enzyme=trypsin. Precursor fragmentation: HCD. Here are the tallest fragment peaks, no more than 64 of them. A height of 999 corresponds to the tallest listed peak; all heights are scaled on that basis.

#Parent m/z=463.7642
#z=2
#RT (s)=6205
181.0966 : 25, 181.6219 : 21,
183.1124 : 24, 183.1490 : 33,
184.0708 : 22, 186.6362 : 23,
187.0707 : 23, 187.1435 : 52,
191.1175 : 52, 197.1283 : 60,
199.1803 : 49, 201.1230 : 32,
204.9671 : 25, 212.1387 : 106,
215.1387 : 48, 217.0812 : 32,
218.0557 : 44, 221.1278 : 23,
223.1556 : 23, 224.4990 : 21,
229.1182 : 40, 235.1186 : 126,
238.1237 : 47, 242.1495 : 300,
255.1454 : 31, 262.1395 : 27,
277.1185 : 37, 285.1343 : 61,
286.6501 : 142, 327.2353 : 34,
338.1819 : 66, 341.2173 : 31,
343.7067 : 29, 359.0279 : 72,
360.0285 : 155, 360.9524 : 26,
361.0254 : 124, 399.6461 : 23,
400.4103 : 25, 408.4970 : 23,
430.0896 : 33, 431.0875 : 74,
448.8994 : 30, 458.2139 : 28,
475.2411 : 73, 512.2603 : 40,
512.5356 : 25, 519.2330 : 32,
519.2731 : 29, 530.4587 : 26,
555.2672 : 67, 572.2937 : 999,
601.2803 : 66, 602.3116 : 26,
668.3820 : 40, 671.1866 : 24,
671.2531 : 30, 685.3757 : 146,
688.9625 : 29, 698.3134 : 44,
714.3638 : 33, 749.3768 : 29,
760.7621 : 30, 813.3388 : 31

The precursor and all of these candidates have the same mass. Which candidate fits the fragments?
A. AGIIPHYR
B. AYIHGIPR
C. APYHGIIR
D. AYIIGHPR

A. How many b and y ions does each candidate match? 6 for A, 0 for B, 0 for C and 0 for D.

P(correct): 0.95
Annotation: internal PH = 235.1186, b3+ = 242.1495, y4++ = 286.6501, y2+ = 338.1819, y3-NH3+ = 458.2139, y3+ = 475.2411, y4-NH3+ = 555.2672, y4+ = 572.2937, y5+ = 685.3757